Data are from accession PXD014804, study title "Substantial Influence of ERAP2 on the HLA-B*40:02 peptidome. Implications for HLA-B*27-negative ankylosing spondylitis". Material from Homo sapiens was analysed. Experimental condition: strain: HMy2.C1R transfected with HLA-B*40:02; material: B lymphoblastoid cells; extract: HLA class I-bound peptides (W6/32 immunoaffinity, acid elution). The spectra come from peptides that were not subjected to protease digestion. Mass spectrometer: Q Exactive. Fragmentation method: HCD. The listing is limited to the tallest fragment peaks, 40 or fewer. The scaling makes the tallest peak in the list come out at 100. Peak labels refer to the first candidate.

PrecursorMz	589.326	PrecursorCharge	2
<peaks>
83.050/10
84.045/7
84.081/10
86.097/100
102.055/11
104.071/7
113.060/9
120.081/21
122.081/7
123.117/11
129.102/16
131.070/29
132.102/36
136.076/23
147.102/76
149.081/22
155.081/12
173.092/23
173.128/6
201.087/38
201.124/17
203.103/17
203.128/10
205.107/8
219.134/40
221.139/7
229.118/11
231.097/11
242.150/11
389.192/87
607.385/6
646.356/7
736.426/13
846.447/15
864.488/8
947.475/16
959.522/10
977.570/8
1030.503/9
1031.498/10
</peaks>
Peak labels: 86.097 (immonium L/I); 219.134 (y2); 201.087 (b2); 132.102 (y1); 173.092 (a2); 120.081 (immonium F); 201.124 (y2-18); 846.447 (b7); 736.426 (y6); 242.150 (internal-LQ); 102.055 (immonium E); 84.081 (immonium K-17); 959.522 (b8); 864.488 (y7); 977.570 (y8); 84.045 (immonium E-18); 607.385 (y5)
Best hit: AELQEKFLSL
Confidence: firm
Runners-up: n/a
Elemental formula: C54H88N12O17 | Calculated mass: 1176.6390 Da | Intensity explained: 47% | Protein: Centromere protein F (CENPF, P49454) | Protein positions: 1405-1414 | Protein's organism: Homo sapiens | Precursor neutral mass: 1176.637 Da | Residues the ladder does not order: A1-E2, K6-F7